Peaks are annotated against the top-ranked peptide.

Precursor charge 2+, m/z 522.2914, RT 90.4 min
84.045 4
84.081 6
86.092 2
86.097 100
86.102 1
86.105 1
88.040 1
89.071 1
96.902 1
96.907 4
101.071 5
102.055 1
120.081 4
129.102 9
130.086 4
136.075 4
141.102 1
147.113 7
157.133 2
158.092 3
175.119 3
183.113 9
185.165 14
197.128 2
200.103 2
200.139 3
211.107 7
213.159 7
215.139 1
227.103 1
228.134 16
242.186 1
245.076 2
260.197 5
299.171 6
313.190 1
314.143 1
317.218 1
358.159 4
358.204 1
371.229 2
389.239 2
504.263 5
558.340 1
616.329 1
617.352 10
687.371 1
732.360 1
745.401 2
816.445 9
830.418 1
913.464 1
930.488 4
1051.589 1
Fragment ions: y1+ at 147.113, y2+ at 260.197, y3+ at 389.239, y4+ at 504.263, y5+ at 617.352, y6+ at 745.401, y7+ at 816.445, y8+ at 930.488, b2+ at 228.134, b3+ at 299.171, y1-H2O+ at 129.102, y1-NH3+ at 130.086, y2-H2O+ at 242.186, y3-H2O+ at 371.229, y8-NH3+ at 913.464, b2-NH3+ at 211.107, a2+ at 200.139, internal AQ at 200.103, internal DE at 245.076, internal NAQ at 314.143, internal LDE at 358.159, immonium E-H2O at 84.045, immonium K-NH3 at 84.081, immonium L/I at 86.097, immonium D at 88.040, immonium Q at 101.071, immonium E at 102.055
Candidates, best first:
- INAQLDELK [99%]
PTMs: none
Chemical formula: C45H78N12O16
Matched intensity: 75%
Cleavages seen: 8 of 8
Measured neutral mass: 1042.568 Da
Residues whose order the peaks leave open: none

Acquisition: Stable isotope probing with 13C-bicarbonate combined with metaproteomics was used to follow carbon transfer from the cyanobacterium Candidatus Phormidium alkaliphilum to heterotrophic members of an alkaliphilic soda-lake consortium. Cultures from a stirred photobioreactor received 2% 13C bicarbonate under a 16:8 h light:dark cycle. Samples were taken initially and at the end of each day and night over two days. Recorded for this sample: organism: cyanobacterial consortium (Candidatus Phormidium alkaliphilum with heterotrophic bacteria); material: cell pellet; treatment: 13C-bicarbonate (2% 13C); setting: stirred photobioreactor, 16:8 h light:dark. Protein cleavage by trypsin. Note that the data were acquired on Q Exactive with HCD fragmentation.